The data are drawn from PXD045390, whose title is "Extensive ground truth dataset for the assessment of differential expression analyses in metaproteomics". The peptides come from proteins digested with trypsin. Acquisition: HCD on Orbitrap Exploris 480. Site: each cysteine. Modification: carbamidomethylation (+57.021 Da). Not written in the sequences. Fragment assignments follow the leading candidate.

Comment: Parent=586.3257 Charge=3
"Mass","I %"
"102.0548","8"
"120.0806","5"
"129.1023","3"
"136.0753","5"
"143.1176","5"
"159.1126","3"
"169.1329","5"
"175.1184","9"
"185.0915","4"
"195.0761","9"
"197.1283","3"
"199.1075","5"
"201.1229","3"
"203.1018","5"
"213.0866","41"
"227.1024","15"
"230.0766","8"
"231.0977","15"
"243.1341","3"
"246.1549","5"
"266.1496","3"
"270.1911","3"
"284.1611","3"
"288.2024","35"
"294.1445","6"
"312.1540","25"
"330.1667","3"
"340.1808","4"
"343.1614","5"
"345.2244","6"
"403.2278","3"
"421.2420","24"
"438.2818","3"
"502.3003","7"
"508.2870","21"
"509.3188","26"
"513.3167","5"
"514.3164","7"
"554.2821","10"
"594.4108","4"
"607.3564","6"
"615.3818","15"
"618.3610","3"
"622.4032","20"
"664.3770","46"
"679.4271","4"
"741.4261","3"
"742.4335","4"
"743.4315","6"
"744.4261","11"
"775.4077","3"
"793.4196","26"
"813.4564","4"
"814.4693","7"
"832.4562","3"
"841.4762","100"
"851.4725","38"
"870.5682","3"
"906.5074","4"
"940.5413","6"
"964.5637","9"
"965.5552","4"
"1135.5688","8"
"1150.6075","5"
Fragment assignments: 175.12 (y1 +R), 246.15 (y2 +A), 345.22 (y3 +V), 508.29 (y4 +Y), 607.36 (y5 +V), 664.38 (y6 +G), 793.42 (y7 +E), 906.51 (y8 +L), 1135.57 (y11 +GGD), 270.19 (b2 +RL), 438.28 (b4 +PA), 509.32 (b5 +A), 622.40 (b6 +I), 679.43 (b7 +G), 851.47 (b9 +GD), 964.56 (b10 +L), 775.41 (y7-H2O), 594.41 (a6), 230.08 (GGD internal), 343.16 (IGGD internal), 102.05 (E immonium), 136.08 (Y immonium)
Peptide candidates:
1) RLPAAIGGDLEGVYVAR: confident, 99%
Mass error: -4.5 ppm
Matched intensity: 38%
Backbone bonds with an ion: 13 of 16
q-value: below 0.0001
Measured neutral mass: 1755.955 Da
Residues the ladder does not order: R1-L2, P3-A4, G8-D9
Probable second peptide in the scan: ETVPEIVDIR/2 at m/z 585.82, with 231.10 (b2), 288.20 (y2), 330.17 (b3), 403.23 (y3), 502.30 (y4), 615.38 (y5), 744.43 (y6), 841.48 (y7), 940.54 (y8)